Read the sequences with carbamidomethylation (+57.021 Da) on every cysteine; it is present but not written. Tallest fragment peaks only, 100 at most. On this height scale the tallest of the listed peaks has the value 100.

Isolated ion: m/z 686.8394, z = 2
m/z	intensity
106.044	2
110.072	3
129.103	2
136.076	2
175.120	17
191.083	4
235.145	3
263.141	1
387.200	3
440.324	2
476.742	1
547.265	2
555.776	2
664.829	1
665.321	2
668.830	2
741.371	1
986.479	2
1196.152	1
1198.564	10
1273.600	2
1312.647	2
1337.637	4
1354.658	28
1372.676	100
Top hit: VYGTGHGTGRPDR (strong)
Modifications: none
Molecular formula: C57H89N21O19
Theoretical neutral mass: 1371.6644 Da
Mass error: -0.1 ppm
Intensity explained: 75%
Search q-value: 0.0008
Source protein: Multi-component regulatory system-8 (SRIMR7_12850, A0ABY3YYA7)
Species: Streptomyces rimosus
Order not fixed by the main ion series: G3-T4, G5-R10, P11-D12
Assigned peaks:
  110.072 imm. H
  136.076 imm. Y
  175.120 y1
  235.145 a2
  263.141 b2
  387.200 y3
  476.742 y9^2
  547.265 y11-NH3^2
  555.776 y11^2
  741.371 y7-NH3
  986.479 b10
  1198.564 b12
  1273.600 y12
  1372.676 precursor

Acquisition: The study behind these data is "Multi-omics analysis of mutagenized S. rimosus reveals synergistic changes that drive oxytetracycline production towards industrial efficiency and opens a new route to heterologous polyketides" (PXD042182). Organism of origin: Streptomyces rimosus subsp. rimosus. The sample: material: cells. Cleaved with trypsin. The instrument used was Q Exactive HF. Fragments with a clear isotope pattern were recalculated as singly charged ions.